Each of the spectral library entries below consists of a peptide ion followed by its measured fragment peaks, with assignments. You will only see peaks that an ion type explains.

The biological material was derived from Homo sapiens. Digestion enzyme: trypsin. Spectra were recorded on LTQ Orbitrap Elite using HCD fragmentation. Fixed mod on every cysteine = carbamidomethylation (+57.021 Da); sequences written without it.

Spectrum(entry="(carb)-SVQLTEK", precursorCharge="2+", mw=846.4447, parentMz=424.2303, peaks={129.102: (26, "y1-H2O"), 130.086: (17, "y1-NH3"), 131.045: (18, "b1"), 147.113: (40, "y1"), 197.128: (11, "internal-LT-H2O"), 203.102: (4, "internal-TE-CO"), 212.103: (23, "b2-H2O"), 213.086: (7, "internal-TE-H2O"), 214.154: (8, "internal-QL-CO"), 215.139: (3, "internal-LT"), 228.134: (15, "internal-VQ"), 230.115: (6, "b2"), 231.096: (6, "internal-TE"), 242.151: (9, "internal-QL"), 258.145: (27, "y2-H2O"), 276.155: (22, "y2"), 300.671: (19, "y5-H2O++"), 325.187: (6, "internal-QLT-H2O"), 341.143: (4, "b3-NH3"), 343.197: (6, "internal-QLT"), 358.171: (4, "b3"), 359.196: (5, "y3-H2O"), 377.203: (62, "y3"), 454.227: (8, "b4-NH3"), 490.287: (59, "y4"), 600.334: (38, "y5-H2O"), 601.319: (100, "y5-NH3"), 618.345: (89, "y5"), 717.415: (27, "y6")})
Match confidence: 85%

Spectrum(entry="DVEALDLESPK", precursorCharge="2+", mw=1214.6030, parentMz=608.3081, peaks={129.102: (3, "y1-H2O"), 130.085: (2, "y1-NH3"), 147.112: (4, "y1"), 173.091: (3, "internal-EA-CO"), 183.076: (2, "internal-EA-H2O"), 185.092: (1, "internal-SP"), 185.127: (1, "internal-AL"), 187.107: (100, "a2"), 201.086: (3, "internal-EA"), 201.122: (3, "internal-VE-CO"), 215.102: (28, "b2"), 226.155: (3, "y2-H2O"), 229.118: (4, "internal-VE"), 243.133: (1, "internal-LE"), 244.165: (19, "y2"), 300.155: (3, "internal-VEA"), 313.187: (1, "y3-H2O"), 326.135: (1, "b3-H2O"), 331.197: (20, "y3"), 344.144: (16, "b3"), 358.163: (1, "internal-DLE"), 415.181: (5, "b4"), 429.198: (4, "internal-EALD"), 442.227: (3, "y4-H2O"), 445.193: (2, "internal-DLES"), 460.239: (6, "y4"), 542.281: (2, "y10-NH3++"), 573.324: (13, "y5"), 670.340: (2, "y6-H2O"), 671.324: (1, "y6-NH3"), 688.350: (24, "y6"), 783.429: (2, "y7-H2O"), 801.434: (19, "y7"), 854.467: (1, "y8-H2O"), 872.471: (25, "y8"), 983.506: (7, "y9-H2O"), 1001.514: (29, "y9")})
Match confidence: 99%

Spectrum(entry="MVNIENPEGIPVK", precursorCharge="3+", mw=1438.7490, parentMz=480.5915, peaks={129.102: (83, "y1-H2O"), 130.086: (28, "y1-NH3"), 147.112: (51, "y1"), 203.121: (52, "a2"), 231.116: (23, "b2"), 246.181: (10, "y2"), 284.123: (12, "internal-PEG"), 343.234: (100, "y3"), 345.158: (62, "b3"), 357.177: (13, "internal-NIE"), 361.214: (9, "y7-H2O++"), 370.221: (58, "y7++"), 458.243: (15, "b4"), 513.339: (42, "y5"), 587.286: (12, "b5"), 624.374: (17, "y6-H2O"), 642.383: (23, "y6"), 739.437: (40, "y7")})
Match confidence: 99%